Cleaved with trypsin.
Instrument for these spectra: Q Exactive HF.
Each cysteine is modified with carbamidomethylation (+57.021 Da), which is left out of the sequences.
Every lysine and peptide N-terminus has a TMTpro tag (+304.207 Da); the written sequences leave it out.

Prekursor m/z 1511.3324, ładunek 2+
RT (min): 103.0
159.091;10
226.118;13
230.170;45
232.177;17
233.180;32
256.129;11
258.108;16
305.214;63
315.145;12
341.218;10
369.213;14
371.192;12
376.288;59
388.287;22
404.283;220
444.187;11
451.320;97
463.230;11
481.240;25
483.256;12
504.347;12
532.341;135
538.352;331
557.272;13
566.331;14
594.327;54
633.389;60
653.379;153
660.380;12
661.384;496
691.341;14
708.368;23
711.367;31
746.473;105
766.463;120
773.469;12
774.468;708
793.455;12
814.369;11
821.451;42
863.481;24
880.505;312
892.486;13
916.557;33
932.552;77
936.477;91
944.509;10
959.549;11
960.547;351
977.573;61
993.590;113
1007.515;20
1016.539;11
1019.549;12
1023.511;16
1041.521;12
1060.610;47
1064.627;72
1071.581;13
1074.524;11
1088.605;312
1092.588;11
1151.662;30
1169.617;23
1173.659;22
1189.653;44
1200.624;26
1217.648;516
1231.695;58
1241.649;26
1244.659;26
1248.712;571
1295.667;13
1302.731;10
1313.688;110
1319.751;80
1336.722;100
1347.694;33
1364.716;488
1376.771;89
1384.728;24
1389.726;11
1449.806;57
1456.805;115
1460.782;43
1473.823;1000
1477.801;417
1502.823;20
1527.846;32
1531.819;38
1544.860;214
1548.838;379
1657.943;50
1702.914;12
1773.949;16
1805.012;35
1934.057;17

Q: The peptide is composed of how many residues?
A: It contains 22 residues.

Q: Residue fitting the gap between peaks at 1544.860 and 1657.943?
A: The match is leucine or isoleucine (L/I): gap 113.083, residue mass 113.084.

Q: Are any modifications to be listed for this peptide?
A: No, none to report.

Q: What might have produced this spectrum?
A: VQEIWQEFLAPGAPSAINLDSK
ID confidence: near certain, 99%
Competing matches: -

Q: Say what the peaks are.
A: {"imm W": 159.091, "internal APG": 226.118, "internal APS": 256.129, "internal QE": 258.108, "cleaved tag": 305.214, "internal WQ": 315.145, "internal INL": 341.218, "internal PSAI": 369.213, "internal QEI": 371.192, "a1": 376.288, "b1": 404.283, "internal WQE": 444.187, "y1": 451.320, "internal PGAPSA": 481.240, "internal PSAIN": 483.256, "a2": 504.347, "b2": 532.341, "y2": 538.352, "internal QEIW": 557.272, "a3": 633.389, "y3": 653.379, "b3": 661.384, "a4": 746.473, "y4": 766.463, "b4": 774.468, "y5-NH3": 863.481, "y5": 880.505, "a5": 932.552, "b5": 960.547, "y6": 993.590, "a6": 1060.610, "y7": 1064.627, "b6-NH3": 1071.581, "b6": 1088.605, "y8": 1151.662, "a7": 1189.653, "b7-NH3": 1200.624, "b7": 1217.648, "y9-NH3": 1231.695, "y9": 1248.712, "y10-NH3": 1302.731, "y10": 1319.751, "a8": 1336.722, "b8-NH3": 1347.694, "b8": 1364.716, "y11": 1376.771, "a9": 1449.806, "y12-NH3": 1456.805, "b9-NH3": 1460.782, "y12": 1473.823, "b9": 1477.801, "parent-NH3(2+)": 1502.823, "y13-NH3": 1527.846, "b10-NH3": 1531.819, "y13": 1544.860, "b10": 1548.838, "y14": 1657.943, "b12": 1702.914, "b13": 1773.949, "y15": 1805.012, "y16": 1934.057}

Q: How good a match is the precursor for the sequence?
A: From the calculated m/z, 1511.3307, an error of +1.1 ppm follows.

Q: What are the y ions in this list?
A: y1, y2, y3, y4, y5, y6, y7, y8, y9, y10, y11, y12, y13, y14, y15 and y16.

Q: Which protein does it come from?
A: Regulator of G-protein signaling 7 (Rgs7, P49803), residues 381 to 402.

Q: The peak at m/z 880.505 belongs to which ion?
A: What appears at m/z 880.505 is y5, namely the last 5 residues (NLDSK), charge 1+.